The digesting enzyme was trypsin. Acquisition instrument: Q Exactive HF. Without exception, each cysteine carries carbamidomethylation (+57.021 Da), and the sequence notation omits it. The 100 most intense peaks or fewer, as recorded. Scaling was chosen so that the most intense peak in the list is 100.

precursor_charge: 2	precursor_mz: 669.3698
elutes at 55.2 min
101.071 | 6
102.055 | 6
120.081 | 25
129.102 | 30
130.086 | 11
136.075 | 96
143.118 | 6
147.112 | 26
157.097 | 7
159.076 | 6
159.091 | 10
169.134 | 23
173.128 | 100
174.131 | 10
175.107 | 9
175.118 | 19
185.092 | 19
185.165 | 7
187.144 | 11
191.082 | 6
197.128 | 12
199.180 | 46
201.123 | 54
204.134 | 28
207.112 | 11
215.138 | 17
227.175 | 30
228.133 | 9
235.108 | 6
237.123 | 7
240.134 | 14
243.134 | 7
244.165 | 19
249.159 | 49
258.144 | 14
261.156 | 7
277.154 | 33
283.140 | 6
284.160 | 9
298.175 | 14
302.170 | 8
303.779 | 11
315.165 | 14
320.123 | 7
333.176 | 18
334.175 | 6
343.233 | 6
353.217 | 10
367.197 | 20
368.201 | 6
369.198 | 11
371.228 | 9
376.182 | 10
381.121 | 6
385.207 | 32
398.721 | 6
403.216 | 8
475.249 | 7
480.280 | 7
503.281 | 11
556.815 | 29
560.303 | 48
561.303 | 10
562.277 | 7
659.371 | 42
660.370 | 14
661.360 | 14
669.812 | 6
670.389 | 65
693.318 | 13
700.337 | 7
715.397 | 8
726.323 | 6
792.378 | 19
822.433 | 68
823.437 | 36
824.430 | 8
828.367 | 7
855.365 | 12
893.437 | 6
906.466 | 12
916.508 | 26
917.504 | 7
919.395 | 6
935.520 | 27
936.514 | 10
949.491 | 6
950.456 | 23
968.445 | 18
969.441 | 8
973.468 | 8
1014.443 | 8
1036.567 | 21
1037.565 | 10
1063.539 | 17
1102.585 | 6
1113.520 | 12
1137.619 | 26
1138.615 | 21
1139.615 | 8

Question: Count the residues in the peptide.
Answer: Peptide length = 13 residues.

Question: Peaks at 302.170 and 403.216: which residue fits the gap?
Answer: Gap of 101.046 observed, consistent with residue mass 101.048 for threonine (T).

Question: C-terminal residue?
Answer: Lysine (K)

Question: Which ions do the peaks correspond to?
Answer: 173.128: a2; 136.075: imm(Y); 822.433: y8; 201.123: b2; 560.303: y6; 659.371: y7; 823.437: y8 13C; 385.207: b4-H2O; 129.102: y1-H2O; 204.134: y2; 935.520: y9; 1137.619: y11; 147.112: y1; 1138.615: y11 13C; 1036.567: y10; 333.176: y3; 215.138: int IT; 660.370: y7 13C; 315.165: y3-H2O; 661.360: b6-H2O; 197.128: int IT-H2O; 130.086: y1-NH3; 503.281: y5; 187.144: int IT-CO; 561.303: y6 13C; 174.131: a2 13C; 1037.565: y10 13C; 284.160: b3-H2O; 228.133: int GGL; 302.170: b3; 403.216: b4; 1139.615: y11 13C2; 243.134: int LE; 157.097: int VG; 102.055: imm(E)

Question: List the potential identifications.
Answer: SITTLYVGGLEGK
Certainty: 99%
Other contenders: none found
Another precursor seems to contribute: LYLGTVMSVDNK (2+), giving 261.156: y2; 277.154: b2; 376.182: y3; 475.249: y4; 693.318: y6; 893.437: y8; 950.456: y9; 1063.539: y10